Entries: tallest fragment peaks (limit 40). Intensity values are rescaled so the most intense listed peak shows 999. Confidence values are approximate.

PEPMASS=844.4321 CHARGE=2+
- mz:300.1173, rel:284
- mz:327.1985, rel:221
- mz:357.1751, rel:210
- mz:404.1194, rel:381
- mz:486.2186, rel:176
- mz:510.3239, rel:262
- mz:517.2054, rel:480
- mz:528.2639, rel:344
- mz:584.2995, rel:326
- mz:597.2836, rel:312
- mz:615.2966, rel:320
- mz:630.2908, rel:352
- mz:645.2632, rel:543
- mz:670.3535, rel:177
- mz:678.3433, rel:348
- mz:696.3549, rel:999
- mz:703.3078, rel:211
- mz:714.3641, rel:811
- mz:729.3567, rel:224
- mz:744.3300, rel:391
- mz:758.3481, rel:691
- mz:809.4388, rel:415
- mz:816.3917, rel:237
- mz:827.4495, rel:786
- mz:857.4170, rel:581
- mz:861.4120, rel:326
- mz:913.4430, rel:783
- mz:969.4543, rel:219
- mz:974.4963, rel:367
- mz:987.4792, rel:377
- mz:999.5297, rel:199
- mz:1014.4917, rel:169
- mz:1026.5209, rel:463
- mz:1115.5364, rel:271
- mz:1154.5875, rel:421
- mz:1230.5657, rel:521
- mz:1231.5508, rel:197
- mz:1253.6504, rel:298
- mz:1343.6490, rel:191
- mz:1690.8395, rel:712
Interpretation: DTTPLSVLC(+57.02)GADIQVV (very strong)
Theoretical neutral mass: 1686.8498 Da; Intensity explained: 47%; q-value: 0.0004; From protein: Collagen alpha-1(VI) chain (Col6a1, Q04857); Observed mass: 1686.850 Da; Peptide ends: one end was not made by the enzyme
Assigned peaks: 861.4120 y8; 974.4963 y9; 528.2639 b5; 615.2966 b6; 714.3641 b7; 827.4495 b8; 987.4792 b9; 1115.5364 b11; 1230.5657 b12; 1343.6490 b13; 300.1173 b3-H2O; 597.2836 b6-H2O; 696.3549 b7-H2O; 809.4388 b8-H2O; 357.1751 int. DIQ; 404.1194 int. C(+57.02)GAD; 510.3239 int. PLSVL; 670.3535 int. PLSVLC(+57.02)

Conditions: The sample analysed here came from Mus musculus. Sample details: material: sperm from caudal epididymis; time: 8 weeks old; multiplexed genotypes: Tmem232 knockout and wild type. The proteins were cleaved with trypsin. The data come from timsTOF Pro. Peaks come from MaxQuant's processed lists, in which most multiply charged fragments are given as 1+.